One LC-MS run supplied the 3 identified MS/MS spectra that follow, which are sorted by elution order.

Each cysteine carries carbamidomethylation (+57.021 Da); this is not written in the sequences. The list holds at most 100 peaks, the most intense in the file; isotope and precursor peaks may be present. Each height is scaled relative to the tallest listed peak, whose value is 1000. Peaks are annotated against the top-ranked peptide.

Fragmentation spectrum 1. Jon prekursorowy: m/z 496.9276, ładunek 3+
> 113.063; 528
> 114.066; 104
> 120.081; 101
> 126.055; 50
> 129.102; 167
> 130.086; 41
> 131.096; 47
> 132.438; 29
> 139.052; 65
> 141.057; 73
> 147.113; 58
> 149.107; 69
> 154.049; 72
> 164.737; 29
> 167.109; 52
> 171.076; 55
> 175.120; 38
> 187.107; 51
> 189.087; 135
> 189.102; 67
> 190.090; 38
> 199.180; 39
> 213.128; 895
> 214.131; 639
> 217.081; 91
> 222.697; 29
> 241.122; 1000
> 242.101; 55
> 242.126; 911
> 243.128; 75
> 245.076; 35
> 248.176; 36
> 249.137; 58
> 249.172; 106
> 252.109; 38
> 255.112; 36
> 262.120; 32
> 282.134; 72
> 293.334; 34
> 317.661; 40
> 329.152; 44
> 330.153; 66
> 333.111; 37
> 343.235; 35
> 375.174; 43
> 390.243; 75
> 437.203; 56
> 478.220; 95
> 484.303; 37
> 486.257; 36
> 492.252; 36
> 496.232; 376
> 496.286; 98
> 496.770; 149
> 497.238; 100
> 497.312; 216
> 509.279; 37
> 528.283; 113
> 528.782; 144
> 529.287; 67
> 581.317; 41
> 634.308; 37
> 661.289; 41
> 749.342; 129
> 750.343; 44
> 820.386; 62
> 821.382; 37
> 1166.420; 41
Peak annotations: {"175.120": "y1+", "241.122": "b2-NH3+", "317.661": "y5++", "343.235": "a3+", "375.174": "y6++", "390.243": "y3+", "437.203": "y8-H2O++", "484.303": "b4+", "581.317": "b5-NH3+", "634.308": "y5+", "749.342": "y6+", "750.343": "y6+ isotope", "820.386": "y7+"}
Peptide: KELINAADEDSKR
Confidence: high
Chemical formula: C61H105N19O24; Backbone bonds with an ion: 6 of 12; Source protein: ATP synthase subunit b, chloroplastic (atpF, Q6YXK2); Taxon: Physcomitrium patens; Precursor neutral mass: 1487.761 Da

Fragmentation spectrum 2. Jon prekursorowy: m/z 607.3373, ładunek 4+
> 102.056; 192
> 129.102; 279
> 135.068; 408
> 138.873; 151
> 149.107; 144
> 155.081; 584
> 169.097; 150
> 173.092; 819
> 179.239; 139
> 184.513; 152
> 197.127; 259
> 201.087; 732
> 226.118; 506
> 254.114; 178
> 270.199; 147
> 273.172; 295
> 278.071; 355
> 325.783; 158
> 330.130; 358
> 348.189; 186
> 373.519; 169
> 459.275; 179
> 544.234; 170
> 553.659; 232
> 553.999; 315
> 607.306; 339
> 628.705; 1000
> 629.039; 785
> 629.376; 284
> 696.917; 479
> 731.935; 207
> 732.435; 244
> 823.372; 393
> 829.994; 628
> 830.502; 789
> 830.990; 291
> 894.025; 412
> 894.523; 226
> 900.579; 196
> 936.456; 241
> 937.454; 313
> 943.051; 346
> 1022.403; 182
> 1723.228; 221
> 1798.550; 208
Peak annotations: {"102.056": "imm. E", "129.102": "y1-H2O+", "173.092": "a2+", "201.087": "b2+", "226.118": "int(APG)", "330.130": "b3+", "628.705": "y19+++", "629.039": "y19+++ isotope", "629.376": "y19+++ 2nd isotope", "731.935": "y14++", "732.435": "y14++ isotope", "829.994": "y16++", "830.502": "y16++ isotope", "894.025": "y18++", "894.523": "y18++ isotope"}
Peptide: AEEAAAPGAPVAPVKEEAKPVIGPK
Confidence: high
Chemical formula: C109H180N28O34; Backbone bonds with an ion: 6 of 24; Source protein: Uncharacterized protein (LOC112273668, A0A2K1ITG5); Taxon: Physcomitrium patens; Precursor neutral mass: 2425.320 Da

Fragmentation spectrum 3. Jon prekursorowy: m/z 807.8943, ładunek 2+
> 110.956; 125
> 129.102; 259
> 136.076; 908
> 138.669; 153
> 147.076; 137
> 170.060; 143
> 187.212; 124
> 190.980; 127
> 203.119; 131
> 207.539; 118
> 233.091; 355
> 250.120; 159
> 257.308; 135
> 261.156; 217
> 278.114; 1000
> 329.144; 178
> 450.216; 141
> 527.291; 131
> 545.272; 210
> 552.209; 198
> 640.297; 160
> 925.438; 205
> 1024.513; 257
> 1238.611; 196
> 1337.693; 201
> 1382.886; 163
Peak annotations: {"129.102": "y1-H2O+", "136.076": "imm. Y", "250.120": "a2+", "261.156": "y2+", "278.114": "b2+", "329.144": "int(NVD)", "552.209": "int(VCEY)", "925.438": "y7+", "1024.513": "y8+", "1238.611": "y10+"}
Peptide: YNVDVVCEYIVNK
Confidence: high
Chemical formula: C72H111N17O23S; Backbone bonds with an ion: 5 of 12; Source protein: protein-synthesizing GTPase (LOC112284873, A9TD58); Taxon: Physcomitrium patens; Precursor neutral mass: 1613.774 Da

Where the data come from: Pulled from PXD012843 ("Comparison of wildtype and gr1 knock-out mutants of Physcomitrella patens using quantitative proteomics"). Organism(s): Physcomitrium patens. Sample conditions: material: protonema; treatment: low light; mixed genotypes: wild type background (plastid roGFP2 sensor line) and gr1 knockout. Protease: trypsin. The mass spectrometer used was Q Exactive, with HCD as the fragmentation method.